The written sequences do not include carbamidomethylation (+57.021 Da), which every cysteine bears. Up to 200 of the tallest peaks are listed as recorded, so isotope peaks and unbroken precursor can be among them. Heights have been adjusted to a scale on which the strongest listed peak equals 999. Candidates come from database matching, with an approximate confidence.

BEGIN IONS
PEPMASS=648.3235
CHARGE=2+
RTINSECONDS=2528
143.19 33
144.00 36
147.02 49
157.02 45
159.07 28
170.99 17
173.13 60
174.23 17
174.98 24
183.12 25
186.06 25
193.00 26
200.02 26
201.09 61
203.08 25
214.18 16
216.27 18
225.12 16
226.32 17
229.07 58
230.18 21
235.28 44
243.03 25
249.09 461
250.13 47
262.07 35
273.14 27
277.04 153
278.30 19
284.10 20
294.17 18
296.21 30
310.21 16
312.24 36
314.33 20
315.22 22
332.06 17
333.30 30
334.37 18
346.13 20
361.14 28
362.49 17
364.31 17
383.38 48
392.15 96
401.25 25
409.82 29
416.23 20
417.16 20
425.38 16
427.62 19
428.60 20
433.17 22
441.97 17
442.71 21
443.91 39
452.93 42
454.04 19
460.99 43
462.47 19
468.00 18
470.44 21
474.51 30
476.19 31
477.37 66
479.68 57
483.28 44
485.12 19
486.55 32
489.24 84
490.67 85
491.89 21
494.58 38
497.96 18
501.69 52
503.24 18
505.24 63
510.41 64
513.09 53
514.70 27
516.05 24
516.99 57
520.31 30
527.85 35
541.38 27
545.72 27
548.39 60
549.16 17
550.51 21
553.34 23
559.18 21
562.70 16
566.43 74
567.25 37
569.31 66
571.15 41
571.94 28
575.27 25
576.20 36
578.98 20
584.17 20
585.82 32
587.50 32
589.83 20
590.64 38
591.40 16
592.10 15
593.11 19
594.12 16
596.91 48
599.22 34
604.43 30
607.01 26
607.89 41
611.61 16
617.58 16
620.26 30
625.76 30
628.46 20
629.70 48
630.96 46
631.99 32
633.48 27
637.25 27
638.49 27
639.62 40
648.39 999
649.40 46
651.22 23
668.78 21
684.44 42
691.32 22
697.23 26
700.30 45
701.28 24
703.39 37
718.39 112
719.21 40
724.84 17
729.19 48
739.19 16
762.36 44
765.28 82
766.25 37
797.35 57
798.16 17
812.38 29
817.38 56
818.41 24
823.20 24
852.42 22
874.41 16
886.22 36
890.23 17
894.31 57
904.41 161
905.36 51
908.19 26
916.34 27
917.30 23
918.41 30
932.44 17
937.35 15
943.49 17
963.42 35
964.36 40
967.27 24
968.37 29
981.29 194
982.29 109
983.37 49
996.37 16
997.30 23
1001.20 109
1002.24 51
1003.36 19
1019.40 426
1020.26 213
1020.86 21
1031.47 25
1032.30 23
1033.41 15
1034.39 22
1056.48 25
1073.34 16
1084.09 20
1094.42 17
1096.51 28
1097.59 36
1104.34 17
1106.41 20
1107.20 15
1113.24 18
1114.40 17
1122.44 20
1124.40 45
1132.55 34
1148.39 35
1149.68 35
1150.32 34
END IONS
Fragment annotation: 147.02 is y1 | 489.24 is y3 | 718.39 is y5 | 817.38 is y6 | 904.41 is y7 | 452.93 is y7^2 | 1019.40 is y8 | 510.41 is y8^2 | 277.04 is b2 | 392.15 is b3 | 963.42 is b8 | 700.30 is y5-H2O | 249.09 is a2 | 159.07 is imm(W) | 719.21 is y5+i | 818.41 is y6+i | 905.36 is y7+i | 1020.26 is y8+i
Call: YIDSVNDRWK
Match confidence: 0.99
PTMs: none
Calculated monoisotopic mass: 1294.6306 Da
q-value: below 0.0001
Protein match: Aspartate-semialdehyde dehydrogenase (asd, D6GSA1)
Position in protein: 45-54
Protein's organism: Filifactor alocis

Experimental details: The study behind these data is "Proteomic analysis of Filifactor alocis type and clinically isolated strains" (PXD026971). The origin of the sample is Filifactor alocis. Experimental condition: material: cells; medium: fastidious anaerobe agar; time: 3 days; extract: tryptic digest (PreOmics iST). Digestion of the proteins employed trypsin. Instrument: Orbitrap Fusion, HCD. Fragment m/z values are accurate only to about 0.5.